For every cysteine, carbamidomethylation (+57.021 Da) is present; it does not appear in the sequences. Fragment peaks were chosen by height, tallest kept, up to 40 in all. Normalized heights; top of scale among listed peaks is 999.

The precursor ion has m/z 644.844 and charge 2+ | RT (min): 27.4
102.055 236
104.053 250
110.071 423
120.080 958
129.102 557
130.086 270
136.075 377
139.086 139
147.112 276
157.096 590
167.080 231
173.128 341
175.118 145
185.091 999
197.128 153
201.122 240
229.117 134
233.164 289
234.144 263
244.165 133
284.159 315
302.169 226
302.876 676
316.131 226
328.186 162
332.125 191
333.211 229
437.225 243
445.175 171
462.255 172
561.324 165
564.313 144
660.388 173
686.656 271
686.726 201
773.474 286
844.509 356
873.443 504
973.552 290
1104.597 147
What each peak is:
147.112  y(1) +K
234.144  y(2) +S
333.211  y(3) +V
462.255  y(4) +E
561.324  y(5) +V
660.388  y(6) +V
773.474  y(7) +L
844.509  y(8) +A
973.552  y(9) +E
1104.597  y(10) +M
185.091  b(2) +[Acetyl]-AA
316.131  b(3) +M
445.175  b(4) +E
129.102  y(1)-H2O
130.086  y(1)-NH3
167.080  b(2)-H2O
157.096  a(2)
201.122  int. VE-CO
229.117  int. VE
328.186  int. VVE
332.125  int. AME
102.055  immonium E
104.053  immonium M
Matches: {"[Acetyl]-AAMEALVVEVSK": "leaning, 80%"}

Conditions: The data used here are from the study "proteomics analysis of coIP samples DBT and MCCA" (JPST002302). Sample from Mus musculus. The sample: genotype: wild type; treatment: anti-DBT antibody pull-down. enzyme=trypsin. Measured on Q Exactive (HCD).